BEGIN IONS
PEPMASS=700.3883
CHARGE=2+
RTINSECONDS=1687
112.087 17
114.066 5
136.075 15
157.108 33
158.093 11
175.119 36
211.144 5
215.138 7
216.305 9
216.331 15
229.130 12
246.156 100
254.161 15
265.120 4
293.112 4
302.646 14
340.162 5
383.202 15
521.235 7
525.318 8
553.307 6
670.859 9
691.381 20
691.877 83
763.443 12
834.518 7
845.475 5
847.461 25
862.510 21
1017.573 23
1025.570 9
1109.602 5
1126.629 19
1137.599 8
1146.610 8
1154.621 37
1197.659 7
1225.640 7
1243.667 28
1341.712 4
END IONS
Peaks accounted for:
* 246.16 = y(2)
* 691.88 = precursor-NH3++
* 1154.62 = b(10)
* 175.12 = y(1)
* 157.11 = y(1)-H2O
* 1243.67 = y(11)
* 847.46 = y(7)
* 1017.57 = y(9)
* 862.51 = b(8)
* 691.38 = precursor-H2O++
* 1126.63 = a(10)
* 112.09 = immonium R-NH3
* 136.08 = immonium Y
* 383.20 = b(3)
* 254.16 = b(2)
* 763.44 = b(7)
* 229.13 = y(2)-NH3
* 158.09 = y(1)-NH3
* 1025.57 = b(9)
* 1146.61 = y(10)
* 1137.60 = b(10)-NH3
* 1197.66 = a(11)
* 1225.64 = b(11)
* 834.52 = a(8)
* 521.24 = y(4)-NH3
* 553.31 = b(5)
* 845.48 = b(8)-NH3
* 211.14 = int. IP
* 293.11 = int. YE
Proposed peptide: RPEGIPLVYEAR
Chance of being right: 0.99
PTMs: none | Elemental formula: C63H102N18O18 | Calculated monoisotopic mass: 1398.7619 Da | Precursor mass error: +0.1 ppm | Explained intensity: 87% | Bonds covered: 9 of 11 | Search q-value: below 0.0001

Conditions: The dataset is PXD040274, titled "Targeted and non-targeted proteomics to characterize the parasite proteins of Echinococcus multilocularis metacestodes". Species of origin: Echinococcus multilocularis. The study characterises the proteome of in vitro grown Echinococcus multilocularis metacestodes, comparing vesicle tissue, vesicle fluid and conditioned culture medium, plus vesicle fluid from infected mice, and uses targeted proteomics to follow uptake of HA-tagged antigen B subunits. Sample conditions: material: metacestode vesicle tissue; method: nanoLC C18, Q Exactive, data-dependent label-free. Peptides were generated by digestion with trypsin. The data were collected using HCD fragmentation.